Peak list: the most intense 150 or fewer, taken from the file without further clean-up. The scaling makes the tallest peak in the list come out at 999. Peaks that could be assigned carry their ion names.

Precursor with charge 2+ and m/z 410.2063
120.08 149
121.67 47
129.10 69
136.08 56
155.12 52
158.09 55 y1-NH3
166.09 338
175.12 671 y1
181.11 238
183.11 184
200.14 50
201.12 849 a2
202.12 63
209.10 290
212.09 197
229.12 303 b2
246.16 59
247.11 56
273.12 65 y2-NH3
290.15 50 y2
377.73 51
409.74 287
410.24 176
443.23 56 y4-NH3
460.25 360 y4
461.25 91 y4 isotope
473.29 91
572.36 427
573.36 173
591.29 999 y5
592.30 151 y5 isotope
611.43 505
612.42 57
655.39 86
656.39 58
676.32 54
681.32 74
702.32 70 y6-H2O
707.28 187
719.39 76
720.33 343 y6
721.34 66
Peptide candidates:
#1 VEMGLDR (99%)
PTMs: none
Chemical formula: C33H58N10O12S
Theoretical neutral mass: 818.3956 Da
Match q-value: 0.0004
Protein: DNA 3'-5' helicase (BruAb1_2078, Q57AF7)
Protein positions: 332-338
Species: Brucella abortus
Precursor neutral mass: 818.398 Da
Order not shown by the fragments: G4-L5

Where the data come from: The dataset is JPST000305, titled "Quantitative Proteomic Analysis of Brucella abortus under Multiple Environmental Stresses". The sample comes from Brucella abortus. Conditions of this sample: strain: 104-M; material: cells. The digestion used trypsin. Spectrometer: Q Exactive.